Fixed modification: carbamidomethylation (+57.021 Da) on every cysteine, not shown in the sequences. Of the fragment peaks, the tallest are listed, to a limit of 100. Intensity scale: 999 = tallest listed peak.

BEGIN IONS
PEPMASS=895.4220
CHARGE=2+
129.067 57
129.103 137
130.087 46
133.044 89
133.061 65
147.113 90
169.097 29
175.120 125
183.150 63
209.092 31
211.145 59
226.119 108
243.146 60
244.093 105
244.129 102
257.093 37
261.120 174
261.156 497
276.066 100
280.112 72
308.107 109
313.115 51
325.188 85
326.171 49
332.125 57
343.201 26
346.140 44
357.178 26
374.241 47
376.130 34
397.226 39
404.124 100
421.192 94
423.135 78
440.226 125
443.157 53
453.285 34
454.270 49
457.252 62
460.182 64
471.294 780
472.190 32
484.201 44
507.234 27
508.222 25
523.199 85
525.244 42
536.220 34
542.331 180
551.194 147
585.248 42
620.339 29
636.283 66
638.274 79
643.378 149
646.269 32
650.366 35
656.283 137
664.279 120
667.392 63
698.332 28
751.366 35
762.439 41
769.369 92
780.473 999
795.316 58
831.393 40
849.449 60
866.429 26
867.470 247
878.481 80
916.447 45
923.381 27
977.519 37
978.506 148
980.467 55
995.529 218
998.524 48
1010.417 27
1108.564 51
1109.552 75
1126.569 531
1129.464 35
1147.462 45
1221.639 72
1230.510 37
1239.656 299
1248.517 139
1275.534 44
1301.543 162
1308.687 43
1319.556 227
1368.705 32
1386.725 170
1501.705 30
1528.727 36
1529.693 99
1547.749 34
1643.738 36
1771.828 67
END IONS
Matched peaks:
147.113  y1 +K
261.156  y2 +N
374.241  y3 +I
471.294  y4 +P
542.331  y5 +A
643.378  y6 +T
867.470  y8 +SH
995.529  y9 +Q
1126.569  y10 +M
1239.656  y11 +L
620.339  y11++
1386.725  y12 +F
831.393  y14++ +DC
129.067  b2 +GA
244.093  b3 +D
404.124  b4 +C
551.194  b5 +F
664.279  b6 +L
795.316  b7 +M
923.381  b8 +Q
1010.417  b9 +S
1147.462  b10 +H
1248.517  b11 +T
1319.556  b12 +A
1529.693  b14 +PI
1643.738  b15 +N
129.103  y1-H2O
130.087  y1-NH3
243.146  y2-H2O
244.129  y2-NH3
453.285  y4-H2O
454.270  y4-NH3
977.519  y9-H2O
978.506  y9-NH3
1108.564  y10-H2O
1109.552  y10-NH3
1221.639  y11-H2O
1368.705  y12-H2O
646.269  b6-H2O
1129.464  b10-H2O
1230.510  b11-H2O
1301.543  b12-H2O
376.130  a4
523.199  a5
636.283  a6
1501.705  a14
169.097  AP internal
183.150  PI-CO internal
211.145  PI internal
276.066  DC internal
280.112  CF-CO internal
308.107  CF internal
325.188  PIN internal
421.192  CFL internal
423.135  DCF internal
484.201  MQSH internal
536.220  DCFL internal
133.044  immonium C(cam)
Candidate peptides:
1) GADCFLMQSHTAPINK (confident, 99%)
Mods: only the fixed ones
Elemental formula: C76H120N22O24S2
Calculated monoisotopic mass: 1788.8287 Da
Precursor mass error: +0.4 ppm
From protein: Ribose-phosphate pyrophosphokinase (prs, A0ABY3Z6E0)
Residues: 58-73
Species: Streptomyces rimosus
Measured neutral mass: 1788.829 Da

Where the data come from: Origin (species): Streptomyces rimosus subsp. rimosus. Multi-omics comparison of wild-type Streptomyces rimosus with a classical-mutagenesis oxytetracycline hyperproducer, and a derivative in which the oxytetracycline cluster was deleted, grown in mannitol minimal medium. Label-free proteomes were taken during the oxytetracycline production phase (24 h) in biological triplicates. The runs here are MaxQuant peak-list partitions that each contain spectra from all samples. Sample conditions: material: cells. The digesting enzyme was trypsin. The instrument was Q Exactive HF. Peaks come from MaxQuant's processed lists, in which most multiply charged fragments are given as 1+.